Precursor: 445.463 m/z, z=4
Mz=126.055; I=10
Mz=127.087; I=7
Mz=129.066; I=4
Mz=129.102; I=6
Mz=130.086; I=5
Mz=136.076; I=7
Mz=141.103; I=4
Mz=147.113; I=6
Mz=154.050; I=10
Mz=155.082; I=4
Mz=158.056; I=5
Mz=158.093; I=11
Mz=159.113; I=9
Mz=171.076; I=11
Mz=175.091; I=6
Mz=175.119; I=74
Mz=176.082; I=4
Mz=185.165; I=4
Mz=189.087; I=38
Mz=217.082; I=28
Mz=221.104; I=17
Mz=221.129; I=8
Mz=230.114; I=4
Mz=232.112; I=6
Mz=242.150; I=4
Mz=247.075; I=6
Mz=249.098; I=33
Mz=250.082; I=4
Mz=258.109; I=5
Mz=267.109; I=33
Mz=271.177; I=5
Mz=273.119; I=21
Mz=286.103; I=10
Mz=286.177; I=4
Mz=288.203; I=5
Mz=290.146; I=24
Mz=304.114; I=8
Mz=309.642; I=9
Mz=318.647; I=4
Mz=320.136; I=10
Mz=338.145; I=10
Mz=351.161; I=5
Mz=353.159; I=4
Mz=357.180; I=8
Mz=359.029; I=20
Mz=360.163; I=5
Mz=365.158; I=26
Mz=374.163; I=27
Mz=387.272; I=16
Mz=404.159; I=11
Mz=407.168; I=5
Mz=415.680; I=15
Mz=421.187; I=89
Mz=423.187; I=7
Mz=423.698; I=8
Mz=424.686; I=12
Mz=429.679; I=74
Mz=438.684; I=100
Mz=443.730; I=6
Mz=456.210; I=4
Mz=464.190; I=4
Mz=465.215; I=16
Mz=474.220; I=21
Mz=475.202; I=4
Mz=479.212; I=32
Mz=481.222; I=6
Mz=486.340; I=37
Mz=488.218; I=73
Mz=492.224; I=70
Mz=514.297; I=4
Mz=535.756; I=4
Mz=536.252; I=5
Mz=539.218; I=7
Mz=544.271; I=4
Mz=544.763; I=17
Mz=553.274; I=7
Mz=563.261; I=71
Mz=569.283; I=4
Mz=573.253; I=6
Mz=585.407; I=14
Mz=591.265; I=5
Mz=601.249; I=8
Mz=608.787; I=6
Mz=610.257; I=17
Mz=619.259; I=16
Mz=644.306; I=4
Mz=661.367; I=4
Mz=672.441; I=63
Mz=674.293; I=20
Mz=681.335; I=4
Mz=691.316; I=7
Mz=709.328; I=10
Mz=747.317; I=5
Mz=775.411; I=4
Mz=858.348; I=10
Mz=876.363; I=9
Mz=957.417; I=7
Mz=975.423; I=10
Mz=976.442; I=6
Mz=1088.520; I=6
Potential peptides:
1. EHASGHQEVLQAAMDR 99%
Chemical formula: C72H115N25O26S | Monoisotopic mass: 1777.8166 Da | Matched intensity: 63% | Cleavages seen: 12 of 15 | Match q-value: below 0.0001 | Residues the ladder does not order: E1-H2, S4-H6
Peak assignments: 158.093 (y(1)-17) | 175.119 (y(1)) | 230.114 (internal QE-28) | 242.150 (internal LQ) | 247.075 (internal MD) | 249.098 (b(2)-18) | 258.109 (internal QE) | 267.109 (b(2)) | 273.119 (y(2)-17) | 290.146 (y(2)) | 320.136 (b(3)-18) | 338.145 (b(3)) | 353.159 (internal HASG) | 357.180 (internal QEV) | 365.158 (b(7)-18^2+) | 374.163 (b(7)^2+) | 404.159 (y(3)-17) | 407.168 (b(4)-18) | 421.187 (y(3)) | 429.679 (b(8)-18^2+) | 438.684 (b(8)^2+) | 443.730 (y(8)-17^2+) | 464.190 (b(5)-18) | 475.202 (y(4)-17) | 479.212 (b(9)-18^2+) | 488.218 (b(9)^2+) | 492.224 (y(4)) | 535.756 (b(10)-18^2+) | 536.252 (b(10)-17^2+) | 544.763 (b(10)^2+) | 563.261 (y(5)) | 591.265 (a(6)) | 601.249 (b(6)-18) | 608.787 (b(11)^2+) | 619.259 (b(6)) | 644.306 (b(12)^2+) | 674.293 (y(6)-17) | 691.316 (y(6)) | 747.317 (b(7)) | 858.348 (b(8)-18) | 876.363 (b(8)) | 957.417 (b(9)-18) | 975.423 (b(9)) | 1088.520 (b(10))

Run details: Digestion enzyme: trypsin. The fragments were produced by HCD.